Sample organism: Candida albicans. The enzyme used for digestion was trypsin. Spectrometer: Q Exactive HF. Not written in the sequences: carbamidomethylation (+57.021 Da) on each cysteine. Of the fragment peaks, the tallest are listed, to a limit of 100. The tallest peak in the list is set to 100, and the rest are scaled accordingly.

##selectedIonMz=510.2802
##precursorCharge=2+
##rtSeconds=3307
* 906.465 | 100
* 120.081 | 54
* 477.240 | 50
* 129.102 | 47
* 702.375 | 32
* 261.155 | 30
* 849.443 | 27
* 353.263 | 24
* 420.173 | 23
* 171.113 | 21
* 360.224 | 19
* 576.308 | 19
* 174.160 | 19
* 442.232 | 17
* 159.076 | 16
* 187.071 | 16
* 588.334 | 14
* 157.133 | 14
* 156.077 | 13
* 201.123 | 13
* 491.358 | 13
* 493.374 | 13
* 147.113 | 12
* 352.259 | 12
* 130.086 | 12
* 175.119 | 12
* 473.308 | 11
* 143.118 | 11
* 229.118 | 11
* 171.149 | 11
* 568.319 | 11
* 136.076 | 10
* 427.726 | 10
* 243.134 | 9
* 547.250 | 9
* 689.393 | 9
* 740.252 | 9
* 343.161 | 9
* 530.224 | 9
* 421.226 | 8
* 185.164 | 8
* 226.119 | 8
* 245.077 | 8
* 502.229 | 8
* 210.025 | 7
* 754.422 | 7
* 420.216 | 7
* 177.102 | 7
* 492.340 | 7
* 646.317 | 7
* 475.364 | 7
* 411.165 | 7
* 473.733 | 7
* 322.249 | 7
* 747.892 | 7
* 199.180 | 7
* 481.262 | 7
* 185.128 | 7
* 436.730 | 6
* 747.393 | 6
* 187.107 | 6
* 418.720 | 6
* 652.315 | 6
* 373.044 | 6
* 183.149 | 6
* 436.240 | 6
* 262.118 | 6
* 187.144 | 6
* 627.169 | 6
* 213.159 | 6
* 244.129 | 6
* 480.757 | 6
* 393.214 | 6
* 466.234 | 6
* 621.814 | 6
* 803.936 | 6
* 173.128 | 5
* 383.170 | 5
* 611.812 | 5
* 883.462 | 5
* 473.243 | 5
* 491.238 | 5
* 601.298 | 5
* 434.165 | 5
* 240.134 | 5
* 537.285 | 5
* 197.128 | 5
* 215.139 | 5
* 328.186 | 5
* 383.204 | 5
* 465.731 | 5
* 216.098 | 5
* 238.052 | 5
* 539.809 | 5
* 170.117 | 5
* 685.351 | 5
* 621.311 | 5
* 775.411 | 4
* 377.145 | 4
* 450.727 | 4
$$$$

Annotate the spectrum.
147.11 -> y1 +K, 261.16 -> y2 +N, 360.22 -> y3 +V, 473.31 -> y4 +L, 588.33 -> y5 +D, 702.38 -> y6 +N, 849.44 -> y7 +F, 906.47 -> y8 +G, 171.11 -> b2 +IG, 547.25 -> b5 +FND, 129.10 -> y1-H2O, 130.09 -> y1-NH3, 244.13 -> y2-NH3, 685.35 -> y6-NH3, 530.22 -> b5-NH3, 143.12 -> a2, 328.19 -> internal DLV, 343.16 -> internal NDL, 377.15 -> internal FND, 434.17 -> internal GFND, 442.23 -> internal NDLV, 120.08 -> immonium F

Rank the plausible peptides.
1. IGFNDLVNK [very strong]

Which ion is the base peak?
What appears at m/z 906.465 is y8, namely the last 8 residues (GFNDLVNK), charge 1+.